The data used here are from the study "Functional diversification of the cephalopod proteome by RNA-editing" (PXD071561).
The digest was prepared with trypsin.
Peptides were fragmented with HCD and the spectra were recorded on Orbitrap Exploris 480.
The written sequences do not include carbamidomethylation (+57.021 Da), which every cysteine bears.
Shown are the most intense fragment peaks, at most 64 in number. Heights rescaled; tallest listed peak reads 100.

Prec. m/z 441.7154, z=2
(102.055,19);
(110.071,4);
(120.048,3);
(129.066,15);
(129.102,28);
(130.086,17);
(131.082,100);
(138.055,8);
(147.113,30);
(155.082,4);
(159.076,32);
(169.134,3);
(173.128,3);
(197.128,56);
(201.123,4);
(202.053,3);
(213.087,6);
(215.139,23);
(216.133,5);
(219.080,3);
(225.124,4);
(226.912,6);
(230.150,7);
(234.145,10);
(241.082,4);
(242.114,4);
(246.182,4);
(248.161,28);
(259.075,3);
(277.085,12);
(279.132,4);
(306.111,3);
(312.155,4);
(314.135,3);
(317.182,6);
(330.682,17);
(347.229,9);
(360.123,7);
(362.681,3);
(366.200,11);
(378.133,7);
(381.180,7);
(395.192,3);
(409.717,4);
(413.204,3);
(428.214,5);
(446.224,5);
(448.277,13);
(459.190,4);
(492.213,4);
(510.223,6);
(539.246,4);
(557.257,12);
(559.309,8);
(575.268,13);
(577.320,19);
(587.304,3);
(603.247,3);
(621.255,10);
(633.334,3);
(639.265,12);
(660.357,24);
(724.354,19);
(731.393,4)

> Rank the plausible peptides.
SAM(+15.99)ETVTK, probability 0.99

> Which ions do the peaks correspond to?
y1 +K 147.11, y2 +T 248.16, y3 +V 347.23, y4 +T 448.28, y5 +E 577.32, y6 +M(+15.99) 724.35, y6++ 362.68, b2 +SA 159.08, b3 +M(+15.99) 306.11, y1-H2O 129.10, y1-NH3 130.09, y2-H2O 230.15, y5-H2O 559.31, y6-CH4SO 660.36, y6-CH4SO++ 330.68, y7-CH4SO 731.39, b3-CH4SO 242.11, a2 131.08, prec-CH4SO++ 409.72, TV-CO internal 173.13, TV internal 201.12, AM(+15.99) internal 219.08, M(+15.99)E-H2O internal 259.08, M(+15.99)E internal 277.09, M(+15.99)ET-H2O internal 360.12, M(+15.99)ET internal 378.13, imm E 102.06

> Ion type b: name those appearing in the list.
b2 and b3.